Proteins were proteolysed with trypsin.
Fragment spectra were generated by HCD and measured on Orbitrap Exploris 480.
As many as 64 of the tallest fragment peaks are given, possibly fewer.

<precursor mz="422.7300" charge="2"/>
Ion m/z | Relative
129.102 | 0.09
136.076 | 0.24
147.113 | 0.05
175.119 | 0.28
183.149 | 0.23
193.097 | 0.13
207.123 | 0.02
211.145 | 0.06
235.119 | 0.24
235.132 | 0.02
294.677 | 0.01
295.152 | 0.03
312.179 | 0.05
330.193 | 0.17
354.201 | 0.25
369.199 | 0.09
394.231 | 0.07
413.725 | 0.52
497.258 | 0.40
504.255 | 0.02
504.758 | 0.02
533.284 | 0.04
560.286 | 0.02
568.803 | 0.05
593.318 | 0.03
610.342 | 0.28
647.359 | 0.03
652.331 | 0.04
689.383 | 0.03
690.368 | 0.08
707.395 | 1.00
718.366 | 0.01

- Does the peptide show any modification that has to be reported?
  No, none.

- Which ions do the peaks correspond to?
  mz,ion
175.119,y1
183.149,internal PI-CO
207.123,a2
211.145,internal PI
235.119,b2
295.152,y2-NH3
312.179,y2
330.193,b3-H2O
354.201,y6^2
369.199,y3
413.725,precursor-H2O^2
497.258,y4
533.284,b5
593.318,y5-NH3
610.342,y5
652.331,b6-H2O
690.368,y6-NH3
707.395,y6

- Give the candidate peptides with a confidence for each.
  HPIQGHR (99%)

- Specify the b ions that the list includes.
  b2 and b5.